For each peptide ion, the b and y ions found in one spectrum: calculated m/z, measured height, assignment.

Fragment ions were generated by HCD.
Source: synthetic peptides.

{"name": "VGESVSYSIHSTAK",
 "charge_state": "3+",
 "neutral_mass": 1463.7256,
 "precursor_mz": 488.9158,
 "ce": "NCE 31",
 "mz": [147.113, 157.097, 218.150, 286.140, 372.206, 373.172, 406.230, 453.738, 497.254, 543.289, 546.788, 590.304, 654.825, 656.373, 683.336, 743.405, 906.468, 993.500, 1179.600],
 "int": [86.0, 69.6, 26.6, 13.2, 12.9, 30.0, 19.5, 26.4, 62.5, 42.6, 35.5, 49.3, 91.8, 34.2, 80.7, 62.3, 40.2, 100.0, 14.1],
 "ion": ["y1", "b2", "y2", "b3", "y7++", "b4", "y4", "y8++", "y9++", "y5", "y10++", "y11++", "y12++", "y6", "y13++", "y7", "y8", "y9", "y11"]}

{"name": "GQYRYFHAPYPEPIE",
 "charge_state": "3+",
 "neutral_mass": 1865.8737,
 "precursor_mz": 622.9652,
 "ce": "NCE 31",
 "mz": [148.060, 186.087, 261.145, 358.197, 476.725, 505.252, 512.243, 560.770, 584.293, 600.290, 642.301, 668.315, 690.828, 747.356, 755.349, 803.875, 815.383, 860.418, 952.442, 1023.480, 1120.532, 1283.596, 1509.691],
 "int": [38.3, 0.8, 3.3, 17.9, 5.7, 1.1, 17.4, 8.2, 1.8, 0.5, 59.8, 0.5, 3.5, 1.0, 100.0, 9.3, 2.3, 6.0, 7.9, 19.3, 0.5, 8.2, 0.6],
 "ion": ["y1", "b2", "y2", "y3", "b7++", "b4", "b8++", "b9++", "y5", "y10++", "b10++", "b5", "b11++", "y6", "b12++", "b13++", "b6", "b14++", "b7", "b8", "b9", "b10", "b12"]}

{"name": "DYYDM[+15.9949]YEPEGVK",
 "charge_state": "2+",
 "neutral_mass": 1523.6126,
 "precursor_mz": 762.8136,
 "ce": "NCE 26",
 "mz": [147.113, 246.181, 279.098, 303.203, 432.245, 442.161, 484.723, 529.298, 542.237, 557.188, 623.768, 658.341, 704.223, 705.300, 821.404, 867.287, 968.439, 996.329, 1083.466, 1222.424, 1246.530, 1279.446, 1378.514],
 "int": [14.8, 3.5, 62.8, 16.5, 3.4, 9.5, 11.0, 100.0, 6.7, 10.2, 51.2, 29.3, 8.5, 3.9, 43.2, 4.7, 25.4, 6.4, 58.5, 0.8, 25.6, 0.6, 1.5],
 "ion": ["y1", "y2", "b2", "y3", "y4", "b3", "y8++", "y5", "y9++", "b4", "y10++", "y6", "b5", "y11++", "y7", "b6", "y8", "b7", "y9", "b9", "y10", "b10", "b11"]}

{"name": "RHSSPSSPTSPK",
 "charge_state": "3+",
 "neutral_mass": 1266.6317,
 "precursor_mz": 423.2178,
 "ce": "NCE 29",
 "mz": [147.113, 191.103, 234.619, 244.166, 265.153, 283.146, 294.167, 326.662, 331.198, 381.199, 400.711, 468.231, 469.228, 529.298, 616.330, 652.316, 703.362, 800.415],
 "int": [7.2, 10.9, 24.9, 50.5, 27.1, 5.8, 26.8, 19.2, 23.3, 9.0, 52.3, 100.0, 11.1, 91.3, 46.8, 8.3, 46.7, 35.1],
 "ion": ["y1", "b3++", "b4++", "y2", "y5++", "b5++", "b2", "b6++", "y3", "b3", "y8++", "b4", "b9++", "y5", "y6", "b6", "y7", "y8"]}

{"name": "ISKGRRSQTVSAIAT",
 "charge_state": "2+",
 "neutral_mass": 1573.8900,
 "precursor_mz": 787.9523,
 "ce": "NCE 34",
 "mz": [120.066, 191.103, 201.123, 304.187, 393.241, 457.270, 507.794, 542.341, 557.328, 595.336, 600.844, 623.847, 636.363, 687.894, 692.905, 698.442, 728.423, 1033.564],
 "int": [6.0, 16.2, 10.7, 5.9, 5.5, 6.5, 15.8, 7.9, 20.6, 5.3, 28.2, 7.2, 100.0, 10.4, 91.2, 7.4, 94.3, 7.4],
 "ion": ["y1", "y2", "b2", "y3", "b7++", "b8++", "b9++", "b5", "b10++", "y11++", "b11++", "y12++", "b12++", "y13++", "b13++", "b6", "b14++", "y10"]}

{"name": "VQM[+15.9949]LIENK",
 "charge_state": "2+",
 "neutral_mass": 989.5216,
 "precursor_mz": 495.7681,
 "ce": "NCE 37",
 "mz": [147.113, 228.134, 261.156, 375.170, 390.198, 488.254, 503.282, 601.338, 616.366, 763.402, 891.460],
 "int": [34.6, 65.4, 100.0, 25.4, 56.9, 8.0, 54.2, 1.6, 47.2, 29.7, 3.9],
 "ion": ["y1", "b2", "y2", "b3", "y3", "b4", "y4", "b5", "y5", "y6", "y7"]}

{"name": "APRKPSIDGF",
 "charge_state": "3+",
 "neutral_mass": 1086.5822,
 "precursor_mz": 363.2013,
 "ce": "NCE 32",
 "mz": [166.086, 169.097, 223.108, 275.677, 319.193, 325.198, 375.735, 433.248, 461.759, 508.780, 550.346, 637.378, 750.462],
 "int": [100.0, 5.6, 14.4, 4.7, 11.8, 18.8, 29.9, 10.0, 19.0, 2.1, 3.5, 8.4, 16.7],
 "ion": ["y1", "b2", "y2", "b5++", "b6++", "b3", "b7++", "b8++", "b9++", "y9++", "b5", "b6", "b7"]}

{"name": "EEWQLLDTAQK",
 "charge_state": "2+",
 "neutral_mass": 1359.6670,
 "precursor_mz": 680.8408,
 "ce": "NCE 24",
 "mz": [147.113, 259.092, 275.171, 346.208, 445.172, 447.256, 551.798, 562.283, 573.230, 616.320, 675.367, 686.314, 788.451, 799.398, 916.510, 1102.589],
 "int": [30.3, 19.3, 9.2, 7.0, 11.5, 16.1, 42.9, 44.9, 7.1, 5.8, 100.0, 14.6, 59.1, 14.6, 25.9, 16.1],
 "ion": ["y1", "b2", "y2", "y3", "b3", "y4", "y9++", "y5", "b4", "y10++", "y6", "b5", "y7", "b6", "y8", "y9"]}

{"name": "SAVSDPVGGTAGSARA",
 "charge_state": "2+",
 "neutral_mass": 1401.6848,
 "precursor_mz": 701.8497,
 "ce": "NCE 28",
 "mz": [159.076, 258.145, 317.193, 345.177, 460.204, 472.251, 529.765, 532.284, 557.257, 573.281, 622.815, 633.331, 656.325, 657.326, 658.334, 690.353, 713.346, 747.374, 770.368, 846.443, 871.416, 943.496, 1058.522, 1145.555, 1244.623],
 "int": [18.1, 31.6, 2.5, 9.2, 18.3, 47.0, 8.7, 9.5, 2.2, 6.1, 8.4, 5.9, 7.6, 3.0, 1.8, 13.3, 3.7, 44.7, 1.8, 9.2, 1.6, 100.0, 16.7, 30.6, 2.4],
 "ion": ["b2", "b3", "y3", "b4", "b5", "y11++", "y12++", "y6", "b6", "y13++", "y14++", "y7", "b7", "b15++", "y15++", "y8", "b8", "y9", "b9", "y10", "b10", "y11", "y12", "y13", "y14"]}

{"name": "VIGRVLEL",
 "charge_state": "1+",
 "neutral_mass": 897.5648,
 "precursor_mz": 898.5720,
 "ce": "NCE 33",
 "mz": [213.160, 261.145, 270.181, 374.229, 426.282, 473.297, 525.351, 629.398, 638.435, 686.420, 767.477, 799.504],
 "int": [33.2, 6.3, 6.4, 4.4, 70.6, 3.4, 16.6, 6.7, 18.4, 17.2, 100.0, 4.1],
 "ion": ["b2", "y2", "b3", "y3", "b4", "y4", "b5", "y5", "b6", "y6", "b7", "y7"]}